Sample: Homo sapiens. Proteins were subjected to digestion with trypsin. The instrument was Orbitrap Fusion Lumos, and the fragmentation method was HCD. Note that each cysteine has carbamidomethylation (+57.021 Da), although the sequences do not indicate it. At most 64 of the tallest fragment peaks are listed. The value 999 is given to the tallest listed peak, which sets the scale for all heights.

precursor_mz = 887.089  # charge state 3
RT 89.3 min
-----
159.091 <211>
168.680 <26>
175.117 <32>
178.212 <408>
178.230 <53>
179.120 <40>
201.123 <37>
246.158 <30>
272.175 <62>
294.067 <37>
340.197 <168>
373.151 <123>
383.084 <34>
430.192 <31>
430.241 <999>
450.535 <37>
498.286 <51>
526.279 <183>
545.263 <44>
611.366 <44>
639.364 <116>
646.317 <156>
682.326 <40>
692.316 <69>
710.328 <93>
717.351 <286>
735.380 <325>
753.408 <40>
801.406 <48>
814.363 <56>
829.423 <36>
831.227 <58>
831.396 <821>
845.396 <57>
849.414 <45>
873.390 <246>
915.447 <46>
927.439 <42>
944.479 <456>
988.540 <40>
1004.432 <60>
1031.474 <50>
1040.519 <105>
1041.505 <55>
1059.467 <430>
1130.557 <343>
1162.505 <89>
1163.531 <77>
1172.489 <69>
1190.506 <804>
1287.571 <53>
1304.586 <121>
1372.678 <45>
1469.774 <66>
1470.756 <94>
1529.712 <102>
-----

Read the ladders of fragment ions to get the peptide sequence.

The neutral mass of the precursor (m/z 887.089, 3+) is 2658.245 Da.

From a start of water plus a proton (19.018), the y ions read from the C-terminal end:
y1 175.117: +156.099 = R
y2 246.158: +71.041 = A
y4 430.241: +184.083 = a gap that could be P + S
y5 545.263: +115.022 = D
y6 646.317: +101.054 = T
y7 717.351: +71.034 = A
y8 831.396: +114.045 = N
y9 944.479: +113.083 = L/I
y10 1130.557: +186.078 = W
y ion 1372.678: +242.121 = a gap that could be E + L/I, or K + N, or N + Q
Step from the final y ion to the whole peptide (MH+): 1286.57 = a gap, left open

From a start of one proton (1.007), the b ions read from the N-terminal end:
b ion 373.151: +372.144 = a gap consistent with W + W
b ion 710.328: +337.177 = a gap, left open
b ion 873.390: +163.062 = Y
b ion 1059.467: +186.077 = W
b ion 1190.506: +131.039 = M
b ion 1287.571: +97.065 = P
b ion 1529.712: +242.141 = a gap that could be E + L/I, or K + N

Reading, N- to C-terminus: (372.144 Da)(337.177 Da)YWMP(242.141 Da)WLNATD(184.083 Da)AR (unresolved stretches are given as masses). Any L could be I.

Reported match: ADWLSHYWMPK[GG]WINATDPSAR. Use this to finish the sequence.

372.144: ADW, 372.143 by calculation
337.177: LSH, 337.175 by calculation
242.141: K[GG], 242.138 by calculation
184.083: PS, 184.085 by calculation
Total: 2658.244 Da calculated, 2658.245 Da from the precursor.

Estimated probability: 0.99
Peaks accounted for: 430.241 -> y4, 831.396 -> y8, 1190.506 -> b9, 944.479 -> y9, 1059.467 -> b8, 1130.557 -> y10, 735.380 -> y12 2+, 717.351 -> y7, 873.390 -> b7, 159.091 -> W immonium, 526.279 -> internal PK[GG]W, 340.197 -> internal PK[GG], 646.317 -> y6, 373.151 -> b3, 639.364 -> internal PK[GG]WI, 1529.712 -> b11, 710.328 -> b6, 1172.489 -> b9-H2O, 692.316 -> b6-H2O, 1469.774 -> y12, 845.396 -> a7, 814.363 -> y8-NH3, 1287.571 -> b10, 1031.474 -> a8, 1372.678 -> y11, 545.263 -> y5, 927.439 -> y9-NH3, 753.408 -> internal PK[GG]WIN, 201.123 -> internal LS, 175.117 -> y1, 246.158 -> y2